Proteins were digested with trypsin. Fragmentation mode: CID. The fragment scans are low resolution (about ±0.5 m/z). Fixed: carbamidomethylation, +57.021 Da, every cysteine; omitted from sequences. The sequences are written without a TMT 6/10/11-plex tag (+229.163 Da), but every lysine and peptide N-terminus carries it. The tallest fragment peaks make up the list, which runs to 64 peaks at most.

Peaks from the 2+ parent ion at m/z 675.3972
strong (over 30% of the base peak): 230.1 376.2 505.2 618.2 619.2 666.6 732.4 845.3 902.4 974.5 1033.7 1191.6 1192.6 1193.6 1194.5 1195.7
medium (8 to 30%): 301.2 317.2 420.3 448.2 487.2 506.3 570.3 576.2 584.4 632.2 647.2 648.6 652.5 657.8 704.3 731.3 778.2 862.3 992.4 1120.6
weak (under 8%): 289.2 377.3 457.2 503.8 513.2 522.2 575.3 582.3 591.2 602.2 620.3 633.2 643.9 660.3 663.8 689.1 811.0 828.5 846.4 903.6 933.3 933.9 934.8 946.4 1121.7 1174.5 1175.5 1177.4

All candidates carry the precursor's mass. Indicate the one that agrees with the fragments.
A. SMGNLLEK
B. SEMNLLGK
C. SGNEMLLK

Answer: A (SMGNLLEK).

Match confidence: 99%
Peak labels: 289.2 = a1+; 317.2 = b1+; 376.2 = y1+; 377.3 = y1+ iso1; 420.3 = a2+; 448.2 = b2+; 487.2 = b3-H2O+ or y2-H2O+; 505.2 = b3+ or y2+; 591.2 = a4+; 602.2 = b4-NH3+; 618.2 = y3+; 666.6 = precursor-H2O++; 704.3 = a5+; 731.3 = y4+; 732.4 = b5+; 845.3 = y5+ or b6+; 902.4 = y6+; 903.6 = y6+ iso1; 946.4 = a7+; 974.5 = b7+; 1033.7 = y7+